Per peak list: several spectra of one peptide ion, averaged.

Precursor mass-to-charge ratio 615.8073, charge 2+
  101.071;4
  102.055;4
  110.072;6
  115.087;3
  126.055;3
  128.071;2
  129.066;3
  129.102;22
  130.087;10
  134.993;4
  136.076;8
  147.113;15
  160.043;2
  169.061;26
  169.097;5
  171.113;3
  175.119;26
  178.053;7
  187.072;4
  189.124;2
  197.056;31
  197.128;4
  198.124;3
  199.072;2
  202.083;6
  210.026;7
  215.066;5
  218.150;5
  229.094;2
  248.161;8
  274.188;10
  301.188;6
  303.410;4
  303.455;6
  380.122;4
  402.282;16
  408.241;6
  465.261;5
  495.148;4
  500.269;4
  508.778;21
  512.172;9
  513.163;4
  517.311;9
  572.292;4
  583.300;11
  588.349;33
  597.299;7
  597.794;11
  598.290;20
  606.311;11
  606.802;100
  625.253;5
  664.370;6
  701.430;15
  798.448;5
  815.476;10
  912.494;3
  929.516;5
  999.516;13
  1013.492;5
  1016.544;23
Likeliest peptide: [+42.0106]-GDSNNLADKVR (high)
Modifications: acetylation on the N-terminus; Monoisotopic mass: 1229.6000 Da; Intensity explained: 58%; Backbone bonds with an ion: 9 of 10; From protein: Alanine--tRNA ligase (alaS, P00957); Location: 723-733; Species: Escherichia coli; Residues whose order the peaks leave open: G1-D2
Peak annotations: 175.119 is y1 | 274.188 is y2 | 402.282 is y3 | 517.311 is y4 | 588.349 is y5 | 701.430 is y6 | 815.476 is y7 | 408.241 is y7++ | 929.516 is y8 | 465.261 is y8++ | 1016.544 is y9 | 508.778 is y9++ | 215.066 is b2 | 798.448 is y7-NH3 | 912.494 is y8-NH3 | 999.516 is y9-NH3 | 197.056 is b2-H2O | 512.172 is b5-H2O | 513.163 is b5-NH3 | 625.253 is b6-H2O | 187.072 is a2 | 606.802 is prec-H2O++ | 202.083 is SN internal | 229.094 is NN internal

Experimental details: Sample origin: Escherichia coli. The experiment used HCD for fragmentation.